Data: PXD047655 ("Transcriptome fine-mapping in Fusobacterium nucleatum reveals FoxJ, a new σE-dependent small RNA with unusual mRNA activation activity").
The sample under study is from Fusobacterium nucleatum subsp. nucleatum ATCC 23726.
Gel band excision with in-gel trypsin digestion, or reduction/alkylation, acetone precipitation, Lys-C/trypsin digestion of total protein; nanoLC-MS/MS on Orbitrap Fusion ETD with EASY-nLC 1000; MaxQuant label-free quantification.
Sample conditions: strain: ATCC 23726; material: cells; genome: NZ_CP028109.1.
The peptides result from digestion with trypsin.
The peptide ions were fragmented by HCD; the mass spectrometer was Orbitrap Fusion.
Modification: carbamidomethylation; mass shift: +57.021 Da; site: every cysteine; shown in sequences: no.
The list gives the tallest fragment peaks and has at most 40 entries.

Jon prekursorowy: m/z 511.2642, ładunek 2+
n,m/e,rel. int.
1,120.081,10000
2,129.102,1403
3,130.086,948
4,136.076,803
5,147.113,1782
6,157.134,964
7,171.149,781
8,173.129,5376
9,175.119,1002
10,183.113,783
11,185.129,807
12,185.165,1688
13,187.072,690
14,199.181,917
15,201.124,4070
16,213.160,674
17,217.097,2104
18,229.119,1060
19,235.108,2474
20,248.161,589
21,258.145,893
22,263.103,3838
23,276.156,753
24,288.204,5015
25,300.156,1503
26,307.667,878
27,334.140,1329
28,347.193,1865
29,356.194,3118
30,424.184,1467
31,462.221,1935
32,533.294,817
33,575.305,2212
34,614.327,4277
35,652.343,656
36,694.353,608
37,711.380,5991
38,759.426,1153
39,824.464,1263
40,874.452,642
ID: FDAIIDAEK - 99%
Modifications: none | Calculated monoisotopic mass: 1020.5128 Da | Precursor mass error: +1.0 ppm | Share of listed intensity explained: 41% | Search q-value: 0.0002 | Species: Fusobacterium nucleatum | Order not shown by the fragments: none
Peak labels: 147.113 [y1], 276.156 [y2], 347.193 [y3], 462.221 [y4], 575.305 [y5], 759.426 [y7], 874.452 [y8], 263.103 [b2], 334.140 [b3], 129.102 [y1-H2O], 130.086 [y1-NH3], 258.145 [y2-H2O], 235.108 [a2], 300.156 [DAI internal], 120.081 [imm. F]